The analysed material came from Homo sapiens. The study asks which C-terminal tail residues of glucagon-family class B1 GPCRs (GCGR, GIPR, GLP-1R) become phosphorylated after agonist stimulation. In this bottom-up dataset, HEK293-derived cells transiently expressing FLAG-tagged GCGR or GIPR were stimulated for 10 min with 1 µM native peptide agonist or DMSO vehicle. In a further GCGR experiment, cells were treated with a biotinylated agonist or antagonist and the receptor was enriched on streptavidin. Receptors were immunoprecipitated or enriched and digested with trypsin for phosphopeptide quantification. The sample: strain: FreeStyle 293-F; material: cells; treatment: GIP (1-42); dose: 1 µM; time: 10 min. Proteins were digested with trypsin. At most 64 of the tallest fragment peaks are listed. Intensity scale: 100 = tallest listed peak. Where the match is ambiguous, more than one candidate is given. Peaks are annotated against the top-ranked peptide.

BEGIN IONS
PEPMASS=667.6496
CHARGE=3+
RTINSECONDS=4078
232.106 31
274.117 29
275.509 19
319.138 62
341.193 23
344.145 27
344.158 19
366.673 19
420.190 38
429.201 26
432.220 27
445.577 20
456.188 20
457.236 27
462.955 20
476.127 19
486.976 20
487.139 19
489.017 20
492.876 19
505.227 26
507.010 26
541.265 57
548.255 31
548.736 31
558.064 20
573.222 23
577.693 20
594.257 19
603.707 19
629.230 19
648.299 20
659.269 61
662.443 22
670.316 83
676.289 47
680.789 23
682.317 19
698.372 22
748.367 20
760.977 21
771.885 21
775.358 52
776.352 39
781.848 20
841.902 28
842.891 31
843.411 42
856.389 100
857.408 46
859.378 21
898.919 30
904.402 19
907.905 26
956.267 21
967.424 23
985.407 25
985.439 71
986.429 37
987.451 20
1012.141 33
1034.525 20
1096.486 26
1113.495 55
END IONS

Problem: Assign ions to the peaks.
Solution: y3 341.193 | y5 541.265 | y6 670.316 | y7 856.389 | y8 985.439 | y9 1113.495 | y14(2+) 841.902 | y15(2+) 898.919 | b2 319.138 | b3 432.220 | b5 676.289 | b6 775.358 | y7-NH3(2+) 420.190 | y8-H2O 967.424 | y9-NH3 1096.486 | y9-H2O(2+) 548.255 | y9-NH3(2+) 548.736 | y13-H2O(2+) 776.352 | b5-NH3 659.269 | a5 648.299 | internal DEV 344.145

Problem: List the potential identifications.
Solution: (cam)-FNIDEVLQEWEAEHGK, 0.90

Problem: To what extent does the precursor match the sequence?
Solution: The m/z calculates to 667.6498, so the error is -0.3 ppm.

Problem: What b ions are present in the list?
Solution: b2, b3, b5 and b6.

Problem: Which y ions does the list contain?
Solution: y3, y5, y6, y7, y8, y9, y14 and y15.

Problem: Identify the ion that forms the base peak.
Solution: m/z 856.389 is due to y7, that is, the last 7 residues (WEAEHGK), charge 1+.